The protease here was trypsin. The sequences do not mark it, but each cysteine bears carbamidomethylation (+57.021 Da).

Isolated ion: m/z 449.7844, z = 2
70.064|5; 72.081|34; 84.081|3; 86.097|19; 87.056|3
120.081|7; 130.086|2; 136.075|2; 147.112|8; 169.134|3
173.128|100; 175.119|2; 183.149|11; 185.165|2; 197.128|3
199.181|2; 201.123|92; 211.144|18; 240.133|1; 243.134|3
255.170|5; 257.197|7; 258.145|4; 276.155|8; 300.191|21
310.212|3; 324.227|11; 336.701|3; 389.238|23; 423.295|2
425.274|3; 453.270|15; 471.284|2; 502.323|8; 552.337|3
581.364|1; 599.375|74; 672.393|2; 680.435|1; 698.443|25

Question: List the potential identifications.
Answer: SLVPILEK [secure, 99%]

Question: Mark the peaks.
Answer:
y1+: 147.11
y2+: 276.16
y3+: 389.24
y4+: 502.32
y5+: 599.38
y6+: 698.44
b2+: 201.12
b3+: 300.19
y1-NH3+: 130.09
y2-H2O+: 258.15
y5-H2O+: 581.36
y6-H2O+: 680.44
a2+: 173.13
internal VP-CO: 169.13
internal PI-CO: 183.15
internal VP: 197.13
internal PI: 211.14
internal LE: 243.13
internal LVP: 310.21
internal PIL: 324.23
internal LVPI: 423.30
internal PILE: 453.27
imm(P): 70.06
imm(V): 72.08
imm(K-NH3): 84.08
imm(L/I): 86.10

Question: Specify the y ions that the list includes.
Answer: y1, y2, y3, y4, y5 and y6.

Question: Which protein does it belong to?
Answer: Histidine kinase group protein (SMACR_02891, A0A8S8ZH53), residues 355 to 362.

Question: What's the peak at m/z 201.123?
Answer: Peak m/z 201.123 -> b2+: the first 2 residues (SL), charge 1+.